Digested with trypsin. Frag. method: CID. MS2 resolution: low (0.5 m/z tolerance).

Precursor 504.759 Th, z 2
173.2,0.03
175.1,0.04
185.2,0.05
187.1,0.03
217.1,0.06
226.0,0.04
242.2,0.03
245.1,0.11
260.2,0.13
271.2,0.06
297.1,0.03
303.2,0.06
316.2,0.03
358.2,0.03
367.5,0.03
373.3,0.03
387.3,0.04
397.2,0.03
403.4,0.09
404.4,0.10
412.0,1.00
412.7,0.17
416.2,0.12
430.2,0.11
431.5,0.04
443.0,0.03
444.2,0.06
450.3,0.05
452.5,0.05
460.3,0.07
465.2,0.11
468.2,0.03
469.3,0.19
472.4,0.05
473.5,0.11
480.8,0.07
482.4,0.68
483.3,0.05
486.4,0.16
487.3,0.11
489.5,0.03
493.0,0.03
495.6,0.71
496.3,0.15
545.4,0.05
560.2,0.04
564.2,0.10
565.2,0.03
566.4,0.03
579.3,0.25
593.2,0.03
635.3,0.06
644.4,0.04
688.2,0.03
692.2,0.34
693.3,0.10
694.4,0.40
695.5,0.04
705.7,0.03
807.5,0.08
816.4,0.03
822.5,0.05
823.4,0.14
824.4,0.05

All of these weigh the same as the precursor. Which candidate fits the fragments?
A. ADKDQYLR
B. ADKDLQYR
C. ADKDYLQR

C = ADKDYLQR.

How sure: 99%
Assignments: y6²⁺ 412.0 | parent-H2O²⁺ 495.6 | y5 694.4 | y4 579.3 | y7²⁺ 469.3 | y3 416.2 | b4 430.2 | y2 303.2 | y6 822.5 | y1 175.1 | y5 13C 695.5 | b5 593.2 | b6-H2O 688.2 | b3-H2O 297.1 | b2 187.1 | b7-H2O 816.4